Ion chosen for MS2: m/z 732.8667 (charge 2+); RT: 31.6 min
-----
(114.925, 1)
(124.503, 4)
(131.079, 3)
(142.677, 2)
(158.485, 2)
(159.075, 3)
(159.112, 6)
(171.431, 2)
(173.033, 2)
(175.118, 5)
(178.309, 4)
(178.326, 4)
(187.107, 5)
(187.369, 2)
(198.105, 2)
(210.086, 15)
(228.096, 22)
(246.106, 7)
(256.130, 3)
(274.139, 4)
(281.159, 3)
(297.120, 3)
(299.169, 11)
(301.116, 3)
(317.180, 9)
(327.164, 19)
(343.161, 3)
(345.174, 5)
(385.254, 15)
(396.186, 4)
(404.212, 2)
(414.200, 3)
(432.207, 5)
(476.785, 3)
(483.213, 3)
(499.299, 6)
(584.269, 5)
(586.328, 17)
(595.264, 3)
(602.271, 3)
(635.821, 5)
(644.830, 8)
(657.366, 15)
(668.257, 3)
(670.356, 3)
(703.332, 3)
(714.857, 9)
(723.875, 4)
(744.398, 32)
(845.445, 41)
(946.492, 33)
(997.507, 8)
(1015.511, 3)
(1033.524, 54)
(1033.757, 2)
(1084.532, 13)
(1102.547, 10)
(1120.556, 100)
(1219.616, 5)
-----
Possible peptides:
1. ASSVSSTTSASNPLR: confident
Calculated mass: 1463.7216 Da
Precursor error: -1.9 ppm
Matched intensity: 77%
Backbone bonds with an ion: 12 of 14
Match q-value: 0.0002
Stretches of unproven order: A1-S2, P13-L14
Peaks accounted for:
- a2, 131.08
- b2, 159.08
- internal SV-CO, 159.11
- y1, 175.12
- internal SV, 187.11
- b3-H2O, 228.10
- b3, 246.11
- internal SSV-H2O, 256.13
- internal SSV, 274.14
- a4, 317.18
- b4-H2O, 327.16
- b4, 345.17
- y3, 385.25
- a5, 404.21
- b5-H2O, 414.20
- b5, 432.21
- y4, 499.30
- y5, 586.33
- b7-H2O, 602.27
- y13-H2O++, 644.83
- y6, 657.37
- y7, 744.40
- y8, 845.45
- y9, 946.49
- y10-H2O, 1015.51
- y10, 1033.52
- y11-H2O, 1102.55
- y11, 1120.56
- y12, 1219.62

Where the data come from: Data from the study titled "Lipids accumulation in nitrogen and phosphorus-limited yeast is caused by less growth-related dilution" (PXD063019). Organisms in this study: Yarrowia lipolytica and Rhodotorula toruloides. Experimental condition: strain: IFO0880; material: cells; method: label-free data-dependent acquisition, Orbitrap Fusion Lumos. enzyme=trypsin. Frag. method: HCD.